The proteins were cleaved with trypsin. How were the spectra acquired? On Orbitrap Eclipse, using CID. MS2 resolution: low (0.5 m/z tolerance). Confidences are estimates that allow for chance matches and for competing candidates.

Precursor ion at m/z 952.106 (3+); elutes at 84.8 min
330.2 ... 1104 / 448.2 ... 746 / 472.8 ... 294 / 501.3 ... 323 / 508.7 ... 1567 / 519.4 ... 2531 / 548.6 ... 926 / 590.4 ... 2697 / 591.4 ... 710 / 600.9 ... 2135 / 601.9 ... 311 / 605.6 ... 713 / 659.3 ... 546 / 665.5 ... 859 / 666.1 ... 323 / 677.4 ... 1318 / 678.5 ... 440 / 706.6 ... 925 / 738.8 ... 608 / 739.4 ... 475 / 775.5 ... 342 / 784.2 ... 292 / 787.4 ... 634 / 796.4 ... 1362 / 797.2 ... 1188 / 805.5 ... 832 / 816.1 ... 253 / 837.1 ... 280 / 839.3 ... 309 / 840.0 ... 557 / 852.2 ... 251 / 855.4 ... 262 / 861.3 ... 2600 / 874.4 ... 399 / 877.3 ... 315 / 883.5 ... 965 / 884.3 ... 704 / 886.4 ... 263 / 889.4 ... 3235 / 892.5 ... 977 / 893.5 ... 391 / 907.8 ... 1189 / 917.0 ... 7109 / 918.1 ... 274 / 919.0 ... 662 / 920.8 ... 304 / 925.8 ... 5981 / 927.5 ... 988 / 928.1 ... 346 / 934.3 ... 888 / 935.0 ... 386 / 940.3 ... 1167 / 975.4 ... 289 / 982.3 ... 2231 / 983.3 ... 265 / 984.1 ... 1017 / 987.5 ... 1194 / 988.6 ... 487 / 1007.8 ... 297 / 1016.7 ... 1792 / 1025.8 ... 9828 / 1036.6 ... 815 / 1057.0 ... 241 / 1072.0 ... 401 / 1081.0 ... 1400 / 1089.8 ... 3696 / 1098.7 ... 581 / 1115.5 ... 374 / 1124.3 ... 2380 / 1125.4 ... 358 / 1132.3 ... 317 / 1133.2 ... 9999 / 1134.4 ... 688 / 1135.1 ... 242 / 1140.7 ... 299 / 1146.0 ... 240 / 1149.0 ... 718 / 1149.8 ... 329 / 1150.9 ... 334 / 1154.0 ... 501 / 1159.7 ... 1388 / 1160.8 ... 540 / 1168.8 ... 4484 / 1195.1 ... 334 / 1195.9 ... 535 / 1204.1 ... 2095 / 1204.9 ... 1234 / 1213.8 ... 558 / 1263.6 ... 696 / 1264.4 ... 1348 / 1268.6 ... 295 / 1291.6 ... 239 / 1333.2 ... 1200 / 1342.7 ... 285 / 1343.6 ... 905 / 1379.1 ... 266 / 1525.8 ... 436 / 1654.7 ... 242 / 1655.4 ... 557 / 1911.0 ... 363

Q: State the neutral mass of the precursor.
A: Result 2853.296 Da; calc: (m/z − 1.00728) × 3.

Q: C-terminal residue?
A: K (lysine).

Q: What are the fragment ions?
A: 548.6 y2; 605.6 y3; 706.6 y4; 508.7 y7 2+; 600.9 y9 2+; 665.5 y10 2+; 796.4 y12 2+; 861.3 y13 2+; 925.8 y14 2+; 982.3 y15 2+; 1025.8 y16 2+; 1089.8 y17 2+; 1133.2 y18 2+; 1168.8 y19 2+; 1204.1 y20 2+; 1333.2 y22 2+; 889.4 y22 3+; 448.2 b3; 519.4 b4; 590.4 b5; 677.4 b6; 805.5 b7; 892.5 b8; 1263.6 b11; 1525.8 b13; 1654.7 b14; 1911.0 b17; 1154.0 b21 2+; 1016.7 y16-H2O 2+; 1124.3 y18-H2O 2+; 1159.7 y19-H2O 2+; 883.5 y22-H2O 3+; 501.3 b4-H2O; 659.3 b6-H2O; 874.4 b8-H2O; 987.5 b9-H2O; 591.4 b5 isotope; 678.5 b6 isotope; 893.5 b8 isotope

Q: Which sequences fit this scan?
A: (ac)-M(ox)EEAASQSLEEDFEGQATHTGPK(tmtpro)
Posterior probability: 99%

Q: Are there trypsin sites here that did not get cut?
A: None present.

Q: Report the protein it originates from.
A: Phosducin (Pdc, Q9QW08), residues 1 to 23.